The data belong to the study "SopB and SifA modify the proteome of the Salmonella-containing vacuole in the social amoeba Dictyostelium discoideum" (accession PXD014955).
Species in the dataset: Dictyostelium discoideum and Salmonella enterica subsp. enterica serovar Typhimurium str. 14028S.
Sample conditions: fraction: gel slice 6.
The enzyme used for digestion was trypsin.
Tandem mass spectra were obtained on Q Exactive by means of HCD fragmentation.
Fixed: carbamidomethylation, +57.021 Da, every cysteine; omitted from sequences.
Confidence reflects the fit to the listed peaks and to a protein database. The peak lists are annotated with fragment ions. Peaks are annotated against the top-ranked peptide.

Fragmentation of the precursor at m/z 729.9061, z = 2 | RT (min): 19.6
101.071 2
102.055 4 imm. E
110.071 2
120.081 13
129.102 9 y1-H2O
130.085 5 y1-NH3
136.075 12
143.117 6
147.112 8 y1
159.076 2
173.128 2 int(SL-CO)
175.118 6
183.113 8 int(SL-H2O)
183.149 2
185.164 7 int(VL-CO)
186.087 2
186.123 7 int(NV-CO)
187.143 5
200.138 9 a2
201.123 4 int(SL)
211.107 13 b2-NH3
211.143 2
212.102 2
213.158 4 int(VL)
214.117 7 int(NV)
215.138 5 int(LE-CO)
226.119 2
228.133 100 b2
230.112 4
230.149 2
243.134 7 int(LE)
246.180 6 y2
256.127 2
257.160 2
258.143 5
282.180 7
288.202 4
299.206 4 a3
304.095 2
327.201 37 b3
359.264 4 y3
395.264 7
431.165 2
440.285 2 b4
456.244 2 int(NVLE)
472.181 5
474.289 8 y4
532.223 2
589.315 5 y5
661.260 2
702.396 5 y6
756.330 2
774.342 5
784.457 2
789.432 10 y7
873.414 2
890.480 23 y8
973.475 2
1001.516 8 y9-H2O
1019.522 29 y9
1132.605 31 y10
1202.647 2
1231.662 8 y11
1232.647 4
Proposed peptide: LNVLETSLDDIVK
Confidence: high, 99%
Modifications: none | Calculated monoisotopic mass: 1457.7977 Da | Error: -0.1 ppm | Explained intensity: 76% | Bond coverage: 11 of 12 | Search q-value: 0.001 | Source protein: RRM domain-containing protein (DDB_G0285363, Q54NB3) | Protein positions: 53-65 | Organism: Dictyostelium discoideum | Order not shown by the fragments: L1-N2